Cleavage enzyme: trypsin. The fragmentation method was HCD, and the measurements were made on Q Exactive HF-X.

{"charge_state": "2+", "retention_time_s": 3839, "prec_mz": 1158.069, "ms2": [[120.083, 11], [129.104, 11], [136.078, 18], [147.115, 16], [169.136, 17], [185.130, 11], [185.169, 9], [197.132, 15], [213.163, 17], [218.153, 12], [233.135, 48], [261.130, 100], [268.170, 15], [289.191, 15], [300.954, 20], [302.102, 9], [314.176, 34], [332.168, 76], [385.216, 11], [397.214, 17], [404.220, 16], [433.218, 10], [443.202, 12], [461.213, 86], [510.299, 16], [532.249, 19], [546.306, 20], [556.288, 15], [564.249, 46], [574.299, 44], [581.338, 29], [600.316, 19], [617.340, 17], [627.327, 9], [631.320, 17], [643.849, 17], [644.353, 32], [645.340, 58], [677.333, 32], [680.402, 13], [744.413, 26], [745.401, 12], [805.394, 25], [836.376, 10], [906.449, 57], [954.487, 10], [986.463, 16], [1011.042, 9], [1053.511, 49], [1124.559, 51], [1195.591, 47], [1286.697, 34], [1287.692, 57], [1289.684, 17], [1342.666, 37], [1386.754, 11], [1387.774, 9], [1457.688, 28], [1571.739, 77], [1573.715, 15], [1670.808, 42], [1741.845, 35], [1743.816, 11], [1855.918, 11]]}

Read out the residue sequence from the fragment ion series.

The neutral mass calculated from the precursor m/z 1158.069 and charge 2+ is 2314.123 Da.

Stepping through the y ions from the C-terminus, beginning from water plus a proton (19.018):
y1 147.115: +128.097 = K
y2 218.153: +71.038 = A
y3 289.191: +71.038 = A
y4 404.220: +115.029 = D
y5 564.249: +160.029 = C(+57.02)
y6 677.333: +113.084 = L/I
y7 805.394: +128.061 = Q
y8 906.449: +101.055 = T
y9 1053.511: +147.062 = F
y10 1124.559: +71.048 = A
y11 1195.591: +71.032 = A
y12 1342.666: +147.075 = F
y13 1457.688: +115.022 = D
y14 1571.739: +114.051 = N
y15 1670.808: +99.069 = V
y16 1741.845: +71.037 = A
The whole peptide (MH+) lies 573.29 above the last y ion, matching a gap that this step does not resolve

The b series is read from the N-terminus and starts from a proton (1.007):
b2 261.130: +260.123 = a gap, perhaps L/I + M(+15.99), or P + Y
b3 332.168: +71.038 = A
b4 461.213: +129.045 = E
b5 574.299: +113.086 = L/I
b6 645.340: +71.041 = A
b7 744.413: +99.073 = V

Partial sequence: [gap 260.123]AELAVNDFAAFTQLC[Carbamidomethyl]DAAK. Any L could be I.

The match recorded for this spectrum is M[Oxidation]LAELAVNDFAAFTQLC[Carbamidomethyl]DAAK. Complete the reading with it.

260.123 = M[Oxidation]L (calculated 260.119)
Its calculated mass is 2314.097 Da, and the precursor gives 2314.123.

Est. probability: 99%
Fragment matches: 147.115 -> y1 | 218.153 -> y2 | 289.191 -> y3 | 404.220 -> y4 | 564.249 -> y5 | 677.333 -> y6 | 805.394 -> y7 | 906.449 -> y8 | 1053.511 -> y9 | 1124.559 -> y10 | 1195.591 -> y11 | 1342.666 -> y12 | 1457.688 -> y13 | 1571.739 -> y14 | 1670.808 -> y15 | 1741.845 -> y16 | 261.130 -> b2 | 332.168 -> b3 | 461.213 -> b4 | 574.299 -> b5 | 645.340 -> b6 | 744.413 -> b7 | 129.104 -> y1-H2O | 197.132 -> b2-CH4SO | 268.170 -> b3-CH4SO | 397.214 -> b4-CH4SO | 443.202 -> b4-H2O | 510.299 -> b5-CH4SO | 556.288 -> b5-H2O | 581.338 -> b6-CH4SO | 627.327 -> b6-H2O | 233.135 -> a2 | 433.218 -> a4 | 546.306 -> a5 | 617.340 -> a6 | 185.130 -> LA internal | 314.176 -> LAE internal | 385.216 -> AELA internal | 120.083 -> imm. F